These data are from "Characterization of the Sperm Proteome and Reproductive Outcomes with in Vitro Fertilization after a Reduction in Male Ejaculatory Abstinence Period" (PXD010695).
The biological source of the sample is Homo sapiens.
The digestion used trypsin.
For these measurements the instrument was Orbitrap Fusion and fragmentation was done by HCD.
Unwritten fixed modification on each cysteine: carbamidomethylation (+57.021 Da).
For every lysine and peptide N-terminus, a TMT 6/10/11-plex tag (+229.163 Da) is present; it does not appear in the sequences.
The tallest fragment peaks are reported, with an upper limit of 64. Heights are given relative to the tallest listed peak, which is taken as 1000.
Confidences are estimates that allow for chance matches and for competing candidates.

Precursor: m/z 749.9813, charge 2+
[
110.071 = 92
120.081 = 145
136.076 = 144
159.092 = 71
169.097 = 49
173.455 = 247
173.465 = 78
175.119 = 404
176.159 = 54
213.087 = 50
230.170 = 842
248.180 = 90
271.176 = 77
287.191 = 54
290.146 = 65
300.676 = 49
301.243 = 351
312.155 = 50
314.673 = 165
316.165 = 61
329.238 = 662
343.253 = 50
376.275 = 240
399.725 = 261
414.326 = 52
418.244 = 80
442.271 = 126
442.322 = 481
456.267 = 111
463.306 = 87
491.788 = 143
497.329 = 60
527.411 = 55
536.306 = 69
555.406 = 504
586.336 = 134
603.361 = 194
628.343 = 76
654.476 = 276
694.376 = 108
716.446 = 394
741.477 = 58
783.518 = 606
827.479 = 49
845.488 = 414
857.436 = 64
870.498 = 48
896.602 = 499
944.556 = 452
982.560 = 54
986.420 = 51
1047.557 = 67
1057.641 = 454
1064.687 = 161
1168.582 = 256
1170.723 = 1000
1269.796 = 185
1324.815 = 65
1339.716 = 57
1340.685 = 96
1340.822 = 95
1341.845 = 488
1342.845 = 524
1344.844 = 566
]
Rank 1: VLLVELPAFLR, 99%
Share of listed intensity explained: 62%
Bonds covered: 8 of 10
Organism: Homo sapiens
Residues the ladder does not order: P7-A8, F9-L10
Labelled peaks: y1 at 175.119; y5 at 603.361; y6 at 716.446; y7 at 845.488; y8 at 944.556; y9 at 1057.641; y10 at 1170.723; b1 at 329.238; b2 at 442.322; b3 at 555.406; b4 at 654.476; b5 at 783.518; b6 at 896.602; b8 at 1064.687; y2-NH3 at 271.176; y3-NH3 at 418.244; y5-NH3 at 586.336; y7-H2O at 827.479; a1 at 301.243; a2 at 414.326; a3 at 527.411; internal PA at 169.097; internal PAF at 316.165; F immonium at 120.081; whole tag at 230.170